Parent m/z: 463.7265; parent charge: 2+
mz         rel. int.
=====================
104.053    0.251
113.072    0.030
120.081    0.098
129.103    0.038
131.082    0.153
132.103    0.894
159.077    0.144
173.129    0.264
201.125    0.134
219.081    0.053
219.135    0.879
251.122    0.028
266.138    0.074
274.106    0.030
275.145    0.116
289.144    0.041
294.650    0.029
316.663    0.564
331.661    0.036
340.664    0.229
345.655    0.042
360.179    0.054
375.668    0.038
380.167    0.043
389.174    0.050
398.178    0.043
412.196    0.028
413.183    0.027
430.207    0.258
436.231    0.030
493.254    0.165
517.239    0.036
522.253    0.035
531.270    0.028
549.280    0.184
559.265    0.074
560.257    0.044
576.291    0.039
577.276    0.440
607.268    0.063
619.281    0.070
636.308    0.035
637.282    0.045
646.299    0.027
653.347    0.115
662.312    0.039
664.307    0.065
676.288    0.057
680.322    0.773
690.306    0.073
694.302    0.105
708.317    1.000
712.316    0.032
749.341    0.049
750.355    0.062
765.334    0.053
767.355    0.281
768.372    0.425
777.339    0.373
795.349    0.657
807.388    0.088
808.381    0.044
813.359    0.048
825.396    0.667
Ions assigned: y1 = 132.103; y2 = 219.135; y5 = 653.347; y6 = 768.372; y7 = 825.396; b2 = 159.077; b3 = 274.106; b4 = 430.207; b5 = 577.276; b5^2 = 289.144; b6 = 708.317; b7 = 795.349; b7^2 = 398.178; y2-H2O = 201.125; y7-H2O = 807.388; b4-H2O = 412.196; b4-NH3 = 413.183; b5-H2O = 559.265; b6-H2O = 690.306; b6-H2O^2 = 345.655; b7-H2O = 777.339; b7-H2O^2 = 389.174; a2 = 131.082; a5 = 549.280; a6 = 680.322; a7 = 767.355; internal MS = 219.081; internal RFMS = 522.253; imm(M) = 104.053; imm(F) = 120.081
Peptide candidates:
1) TGDRFMSL 99%
Modifications: none
Calculated mass: 925.4328 Da
Bonds covered: 7 of 7
Cleavage: one end was not made by the enzyme

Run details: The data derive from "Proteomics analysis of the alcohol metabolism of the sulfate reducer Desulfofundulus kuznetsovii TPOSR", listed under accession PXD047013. Organism of origin: Desulfofundulus sp. TPOSR. Experimental condition: strain: TPOSR (DSM 110707); genome: GCF_011393055.1; material: cells; treatment: methanol (20 mM) as electron donor; time: mid-exponential phase. The peptides result from digestion with trypsin. The measurements used Orbitrap Exploris 480 as the mass spectrometer and HCD for fragmentation.